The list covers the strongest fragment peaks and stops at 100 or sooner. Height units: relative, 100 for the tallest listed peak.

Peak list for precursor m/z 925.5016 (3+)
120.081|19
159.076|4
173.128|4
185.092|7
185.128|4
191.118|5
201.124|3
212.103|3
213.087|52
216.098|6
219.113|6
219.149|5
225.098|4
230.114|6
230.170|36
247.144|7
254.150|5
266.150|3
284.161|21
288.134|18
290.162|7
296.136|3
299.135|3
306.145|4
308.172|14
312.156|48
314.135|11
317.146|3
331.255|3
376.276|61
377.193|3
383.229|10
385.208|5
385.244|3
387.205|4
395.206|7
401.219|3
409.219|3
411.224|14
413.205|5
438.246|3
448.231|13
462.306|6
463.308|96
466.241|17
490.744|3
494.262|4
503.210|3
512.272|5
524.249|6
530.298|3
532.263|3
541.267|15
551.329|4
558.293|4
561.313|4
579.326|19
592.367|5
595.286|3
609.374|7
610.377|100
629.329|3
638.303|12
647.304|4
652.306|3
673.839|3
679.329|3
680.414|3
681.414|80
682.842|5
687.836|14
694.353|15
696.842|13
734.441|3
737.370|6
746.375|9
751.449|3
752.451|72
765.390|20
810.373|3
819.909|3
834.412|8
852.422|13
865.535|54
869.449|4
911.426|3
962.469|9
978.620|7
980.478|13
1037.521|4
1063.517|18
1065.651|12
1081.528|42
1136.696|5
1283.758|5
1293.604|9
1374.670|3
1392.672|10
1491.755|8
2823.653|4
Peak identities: 376.276 y1 | 463.308 y2 | 610.377 y3 | 681.414 y4 | 752.451 y5 | 865.535 y6 | 978.620 y7 | 1065.651 y8 | 1136.696 y9 | 1283.758 y10 | 308.172 b3 | 395.206 b4 | 466.241 b5 | 579.326 b6 | 694.353 b7 | 765.390 b8 | 852.422 b9 | 980.478 b10 | 490.744 b10(2+) | 1081.528 b11 | 541.267 b11(2+) | 1293.604 b13 | 647.304 b13(2+) | 1392.672 b14 | 696.842 b14(2+) | 1491.755 b15 | 746.375 b15(2+) | 819.909 b16(2+) | 592.367 y3-H2O | 734.441 y5-H2O | 377.193 b4-H2O | 448.231 b5-H2O | 561.313 b6-H2O | 834.412 b9-H2O | 962.469 b10-H2O | 1063.517 b11-H2O | 532.263 b11-H2O(2+) | 638.303 b13-H2O(2+) | 1374.670 b14-H2O | 687.836 b14-H2O(2+) | 737.370 b15-H2O(2+) | 438.246 a5 | 551.329 a6 | 159.076 internal SA | 173.128 internal SI-CO | 185.092 internal PD-CO | 185.128 internal AI | 191.118 internal FA-CO | 201.124 internal SI | 212.103 internal QT-H2O | 213.087 internal PD | 216.098 internal SQ | 219.113 internal FA | 219.149 internal VF-CO | 225.098 internal HS | 230.114 internal QT | 247.144 internal VF | 288.134 internal FAS-H2O | 296.136 internal HSA | 299.135 internal SQT-H2O | 306.145 internal FAS | 312.156 internal PDV | 314.135 internal TPD | 317.146 internal SQT | 385.244 internal ASIL | 409.219 internal IHSA | 411.224 internal PDVV | 413.205 internal TPDV | 558.293 internal PDVVF | 629.329 internal PDVVFA | 120.081 immonium F | 230.170 cleaved tag
Sequences that fit:
#1 GIHSAIDASQTPDVVFASILAAFSK[TMT6plex], confident, 99%
Chemical formula: C123[13C]4H201N30[15N]O38
Theoretical neutral mass: 2773.4853 Da
Share of listed intensity explained: 89%
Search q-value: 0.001
Source protein: Adenylate kinase 2, mitochondrial (AK2, P54819)
Position in protein: 205-229
Protein's organism: Homo sapiens
Precursor neutral mass: 2773.483 Da

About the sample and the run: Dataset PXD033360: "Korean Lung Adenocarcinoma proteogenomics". Sample from Homo sapiens. The sample: material: lung tissue; clinical group: never-smoker lung adenocarcinoma without EGFR or ALK alteration; extract: tryptic peptides, high-pH reversed-phase fraction, global proteome; fraction: 22. Proteins were proteolysed with trypsin. Which instrument and fragmentation? Q Exactive and HCD.